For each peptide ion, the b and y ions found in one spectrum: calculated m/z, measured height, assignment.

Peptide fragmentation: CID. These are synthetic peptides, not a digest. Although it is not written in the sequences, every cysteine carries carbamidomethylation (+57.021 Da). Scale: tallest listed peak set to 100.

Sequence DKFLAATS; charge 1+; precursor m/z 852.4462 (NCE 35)
'391.20' '2' = b3+
'462.26' '5' = y5+
'504.28' '17' = b4+
'575.32' '32' = b5+
'609.32' '6' = y6+
'646.36' '69' = b6+
'737.42' '7' = y7+
'747.40' '100' = b7+

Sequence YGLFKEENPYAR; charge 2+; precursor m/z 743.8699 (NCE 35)
'221.09' '4' = b2+
'246.16' '1' = y2+
'334.18' '14' = b3+
'409.22' '2' = y3+
'481.24' '5' = b4+
'503.75' '15' = y8++
'506.27' '29' = y4+
'577.29' '31' = y9++
'609.34' '3' = b5+
'620.32' '34' = y5+
'621.30' '9' = b10++
'633.83' '14' = y10++
'662.34' '17' = y11++
'749.36' '20' = y6+
'867.42' '11' = b7+
'878.40' '100' = y7+
'981.47' '10' = b8+
'1006.50' '50' = y8+
'1153.56' '16' = y9+
'1241.58' '1' = b10+
'1312.62' '4' = b11+

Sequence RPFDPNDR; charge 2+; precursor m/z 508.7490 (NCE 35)
'175.12' '9' = y1+
'254.16' '3' = b2+
'401.23' '3' = b3+
'501.24' '100' = y4+
'516.26' '53' = b4+
'763.34' '2' = y6+
'842.38' '15' = b7+
'860.39' '6' = y7+

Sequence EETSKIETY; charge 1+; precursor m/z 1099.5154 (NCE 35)
'360.14' '1' = b3+
'412.17' '5' = y3+
'447.17' '6' = b4+
'525.26' '1' = y4+
'575.27' '29' = b5+
'653.35' '15' = y5+
'688.35' '100' = b6+
'740.38' '15' = y6+
'817.39' '86' = b7+
'841.43' '31' = y7+
'918.44' '91' = b8+
'970.47' '9' = y8+

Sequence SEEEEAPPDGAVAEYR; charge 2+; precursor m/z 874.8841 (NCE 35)
'338.18' '3' = y2+
'346.12' '2' = b3+
'440.71' '2' = y8++
'467.22' '3' = y3+
'475.17' '1' = b4+
'537.76' '3' = y10++
'538.26' '10' = y4+
'604.21' '4' = b5+
'637.33' '3' = y5+
'675.25' '29' = b6+
'702.33' '2' = y13++
'765.39' '4' = y7+
'766.85' '3' = y14++
'772.30' '2' = b7+
'831.37' '2' = y15++
'977.47' '4' = y9+
'984.38' '1' = b9+
'1074.52' '100' = y10+
'1112.44' '2' = b11+
'1145.56' '12' = y11+
'1211.51' '4' = b12+
'1274.60' '2' = y12+
'1282.54' '2' = b13+
'1411.59' '3' = b14+
'1574.65' '2' = b15+

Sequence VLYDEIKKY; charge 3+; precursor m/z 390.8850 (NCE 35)
'213.16' '11' = b2+
'276.18' '5' = y4++
'340.70' '2' = y5++
'479.75' '100' = y7++
'536.29' '27' = y8++

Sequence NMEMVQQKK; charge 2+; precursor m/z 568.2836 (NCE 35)
'246.09' '41' = b2+
'275.21' '14' = y2+
'375.13' '64' = b3+
'381.22' '5' = y6++
'403.27' '23' = y3+
'445.74' '27' = y7++
'495.23' '14' = b8++
'506.17' '36' = b4+
'511.26' '86' = y8++
'531.32' '41' = y4+
'605.24' '14' = b5+
'630.39' '68' = y5+
'733.30' '5' = b6+
'761.43' '100' = y6+
'861.36' '14' = b7+
'890.48' '77' = y7+
'989.45' '18' = b8+